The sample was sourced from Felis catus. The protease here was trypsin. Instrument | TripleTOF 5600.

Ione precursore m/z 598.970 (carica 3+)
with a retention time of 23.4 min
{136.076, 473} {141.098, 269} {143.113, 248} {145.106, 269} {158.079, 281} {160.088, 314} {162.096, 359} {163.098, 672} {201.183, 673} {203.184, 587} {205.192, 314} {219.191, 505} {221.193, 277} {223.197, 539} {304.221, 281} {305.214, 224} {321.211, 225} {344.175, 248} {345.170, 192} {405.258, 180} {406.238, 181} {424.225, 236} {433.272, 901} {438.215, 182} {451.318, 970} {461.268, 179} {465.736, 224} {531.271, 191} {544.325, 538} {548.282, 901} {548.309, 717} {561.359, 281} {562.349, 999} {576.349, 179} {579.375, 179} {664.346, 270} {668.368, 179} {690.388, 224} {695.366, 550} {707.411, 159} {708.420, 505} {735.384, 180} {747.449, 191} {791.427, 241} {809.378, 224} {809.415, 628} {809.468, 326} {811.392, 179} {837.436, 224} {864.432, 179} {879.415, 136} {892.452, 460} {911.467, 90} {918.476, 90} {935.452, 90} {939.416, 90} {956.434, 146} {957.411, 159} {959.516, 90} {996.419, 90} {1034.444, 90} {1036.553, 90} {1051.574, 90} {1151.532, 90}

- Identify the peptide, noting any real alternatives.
  (itraq8)-QDFNM(ox)MEQK(itraq8) (confidence 0.90); or (itraq8)-QDFNMM(ox)EQK(itraq8) (confidence 0.10)

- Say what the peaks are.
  [(562.349, "y2-NH3"), (451.318, "y1"), (433.272, "b1"), (809.415, "b4"), (695.366, "b3"), (708.420, "y3"), (305.214, "whole tag"), (531.271, "b2-NH3"), (579.375, "y2"), (956.434, "b5"), (939.416, "b5-NH3")]

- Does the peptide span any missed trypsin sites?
  Missed cleavages: none.

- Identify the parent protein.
  Class II aldolase/adducin N-terminal domain-containing protein (ADD1, A0ABI7ZVS1), residues 47 to 55.

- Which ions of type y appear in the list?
  y1, y2 and y3.

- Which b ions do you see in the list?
  b1, b3, b4 and b5.